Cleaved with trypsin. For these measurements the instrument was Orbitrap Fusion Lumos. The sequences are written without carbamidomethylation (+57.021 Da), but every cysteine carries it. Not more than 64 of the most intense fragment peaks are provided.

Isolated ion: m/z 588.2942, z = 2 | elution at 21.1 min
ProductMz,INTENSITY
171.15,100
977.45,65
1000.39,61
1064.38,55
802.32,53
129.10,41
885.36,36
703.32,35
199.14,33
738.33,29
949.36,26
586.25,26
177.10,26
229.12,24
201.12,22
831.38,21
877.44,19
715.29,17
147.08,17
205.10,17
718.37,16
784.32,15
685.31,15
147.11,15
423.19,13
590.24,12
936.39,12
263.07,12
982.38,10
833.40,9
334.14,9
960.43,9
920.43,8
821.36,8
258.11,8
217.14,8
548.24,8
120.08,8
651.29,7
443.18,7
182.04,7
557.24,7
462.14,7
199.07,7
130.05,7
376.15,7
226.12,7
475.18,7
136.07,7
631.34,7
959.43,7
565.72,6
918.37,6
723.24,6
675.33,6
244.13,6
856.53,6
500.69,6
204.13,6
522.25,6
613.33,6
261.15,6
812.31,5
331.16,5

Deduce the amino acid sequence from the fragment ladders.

Precursor: m/z 588.2942; charge: 2+; neutral mass: 1174.574 Da.

y ladder, starting at 19.018 for water plus a proton, read from the C-terminus:
y1 147.08: +128.06 = Q
y 631.34: +484.26 = an unassigned stretch
y 718.37: +87.03 = S
y 833.40: +115.03 = D
y 920.43: +87.03 = S
y 977.45: +57.02 = G
Delta (MH+ - last y): 198.13 = possibly V + V

Sequence with mass gaps: (198.13 Da)GSDS(484.26 Da)Q.

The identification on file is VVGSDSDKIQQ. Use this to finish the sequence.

198.13 = VV (calculated 198.137)
484.26 = DKIQ (calculated 484.265)
The peptide's calculated mass is 1174.583 Da.

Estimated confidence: almost certain
Peak annotations: a2 at 171.15, y9 at 977.45, b2 at 199.14, y1 at 147.08, y6 at 718.37, y7 at 833.40, y9-17 at 960.43, y8 at 920.43, y2-17 at 258.11, y1-17 at 130.05, internal VGS-18 at 226.12, y5 at 631.34, y9-18 at 959.43, internal VGS at 244.13, y5-18 at 613.33, internal SDK at 331.16